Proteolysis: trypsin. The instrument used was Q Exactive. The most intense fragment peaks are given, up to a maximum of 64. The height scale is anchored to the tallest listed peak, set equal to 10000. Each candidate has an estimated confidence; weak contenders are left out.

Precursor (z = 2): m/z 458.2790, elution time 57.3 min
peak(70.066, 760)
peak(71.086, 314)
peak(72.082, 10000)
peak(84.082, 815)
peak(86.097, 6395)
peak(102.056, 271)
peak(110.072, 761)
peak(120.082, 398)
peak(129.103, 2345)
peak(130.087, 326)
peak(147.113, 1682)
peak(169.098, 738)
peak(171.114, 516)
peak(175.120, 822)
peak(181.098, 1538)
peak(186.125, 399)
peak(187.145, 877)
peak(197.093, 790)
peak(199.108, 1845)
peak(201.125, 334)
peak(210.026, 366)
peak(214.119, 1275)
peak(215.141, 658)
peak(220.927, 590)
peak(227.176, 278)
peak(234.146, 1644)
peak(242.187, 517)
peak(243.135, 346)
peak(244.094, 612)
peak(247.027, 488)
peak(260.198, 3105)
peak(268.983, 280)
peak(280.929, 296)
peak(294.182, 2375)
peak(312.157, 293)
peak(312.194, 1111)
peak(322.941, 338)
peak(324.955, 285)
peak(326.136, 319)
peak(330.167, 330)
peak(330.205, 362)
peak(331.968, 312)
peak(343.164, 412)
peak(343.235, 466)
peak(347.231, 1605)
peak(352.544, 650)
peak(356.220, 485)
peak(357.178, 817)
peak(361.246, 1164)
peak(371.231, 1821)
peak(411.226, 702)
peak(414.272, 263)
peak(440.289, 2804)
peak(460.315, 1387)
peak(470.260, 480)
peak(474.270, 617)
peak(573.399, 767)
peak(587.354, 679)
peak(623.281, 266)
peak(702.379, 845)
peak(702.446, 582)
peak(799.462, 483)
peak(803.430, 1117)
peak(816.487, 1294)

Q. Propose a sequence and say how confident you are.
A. VNELILSK, probability 99%

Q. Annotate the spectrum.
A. 147.113 y1, 234.146 y2, 347.231 y3, 460.315 y4, 573.399 y5, 702.446 y6, 816.487 y7, 214.119 b2, 343.164 b3, 129.103 y1-18, 130.087 y1-17, 330.205 y3-17, 799.462 y7-17, 197.093 b2-17, 326.136 b3-17, 186.125 a2, 201.125 internal LS, 227.176 internal LI, 243.135 internal EL, 244.094 internal NE, 356.220 internal ELI, 357.178 internal NEL, 470.260 internal NELI, 72.082 V immonium, 84.082 K-17 immonium, 86.097 L/I immonium, 102.056 E immonium
Apparently also in the isolation window: ITDIALDR (2+, m/z 458.76): 175.120 y1, 215.141 b2, 330.167 b3, 474.270 y4, 587.354 y5, 702.379 y6, 803.430 y7